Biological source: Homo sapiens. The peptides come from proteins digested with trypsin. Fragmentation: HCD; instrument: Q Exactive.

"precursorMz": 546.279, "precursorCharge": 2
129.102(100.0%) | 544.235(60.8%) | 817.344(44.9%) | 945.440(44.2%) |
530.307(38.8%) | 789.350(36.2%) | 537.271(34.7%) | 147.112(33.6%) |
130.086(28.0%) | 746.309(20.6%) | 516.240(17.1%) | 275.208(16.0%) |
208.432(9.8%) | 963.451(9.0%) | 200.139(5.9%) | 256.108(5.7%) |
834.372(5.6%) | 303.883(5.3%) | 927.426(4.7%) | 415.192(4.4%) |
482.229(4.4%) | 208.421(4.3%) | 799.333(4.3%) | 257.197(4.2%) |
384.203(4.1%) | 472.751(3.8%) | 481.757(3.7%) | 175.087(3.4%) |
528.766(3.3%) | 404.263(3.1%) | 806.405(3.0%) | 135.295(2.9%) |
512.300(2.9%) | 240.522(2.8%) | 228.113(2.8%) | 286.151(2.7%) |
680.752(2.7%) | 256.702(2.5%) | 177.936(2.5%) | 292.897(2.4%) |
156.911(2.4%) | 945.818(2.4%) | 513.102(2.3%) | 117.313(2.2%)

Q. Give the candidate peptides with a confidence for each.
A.
- EREEW(ox)AKK (90%)

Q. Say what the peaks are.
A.
m/z 129.102: y1-H2O
m/z 130.086: y1-NH3
m/z 147.112: y1
m/z 200.139: AK internal
m/z 257.197: y2-H2O
m/z 275.208: y2
m/z 286.151: b2
m/z 415.192: b3
m/z 472.751: y7-H2O++
m/z 481.757: y7++
m/z 516.240: a4
m/z 530.307: y4-H2O
m/z 537.271: precursor-H2O++
m/z 544.235: b4
m/z 746.309: b5
m/z 789.350: a6
m/z 799.333: b6-H2O
m/z 806.405: y6
m/z 817.344: b6
m/z 927.426: b7-H2O
m/z 945.440: b7

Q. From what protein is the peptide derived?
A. Cytochrome b-c1 complex subunit 7 (UQCRB, P14927), residues 104 to 111.

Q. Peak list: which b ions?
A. b2, b3, b4, b5, b6 and b7.

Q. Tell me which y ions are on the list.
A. y1, y2, y6 and y7.

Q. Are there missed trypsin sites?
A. The missed-cleavage count is 2, with no cut after R2 and K7.